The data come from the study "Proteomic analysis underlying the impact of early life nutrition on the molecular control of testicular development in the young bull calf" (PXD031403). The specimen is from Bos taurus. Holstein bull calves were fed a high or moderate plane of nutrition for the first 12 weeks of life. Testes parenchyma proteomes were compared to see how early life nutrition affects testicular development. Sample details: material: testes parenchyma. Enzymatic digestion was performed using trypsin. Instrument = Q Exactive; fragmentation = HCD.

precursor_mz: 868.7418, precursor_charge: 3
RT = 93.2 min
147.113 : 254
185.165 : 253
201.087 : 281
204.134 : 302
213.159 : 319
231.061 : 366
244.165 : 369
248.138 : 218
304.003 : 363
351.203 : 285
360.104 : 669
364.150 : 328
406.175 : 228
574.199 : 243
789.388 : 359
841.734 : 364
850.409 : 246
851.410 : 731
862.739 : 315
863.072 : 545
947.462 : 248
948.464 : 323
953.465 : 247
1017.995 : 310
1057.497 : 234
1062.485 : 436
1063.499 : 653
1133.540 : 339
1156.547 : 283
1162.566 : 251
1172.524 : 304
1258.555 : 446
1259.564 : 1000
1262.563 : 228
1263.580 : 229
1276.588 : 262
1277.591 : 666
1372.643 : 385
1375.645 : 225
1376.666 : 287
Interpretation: QFFM[Oxidation]EDVVLADHPDIFNPDNPK
ID confidence: low, 60%
Also possible: other (low, 40%)
Precursor neutral mass: 2603.204 Da
Peak labels:
  147.113 y1
  244.165 y2
  248.138 a2
  406.175 b3-NH3
  862.739 precursor-H2O^3
  863.072 precursor-NH3^3
  953.465 y17^2
  1017.995 y18^2
  1057.497 b18-H2O^2
  1156.547 y10
  1172.524 b20-NH3^2
  1276.588 y11-NH3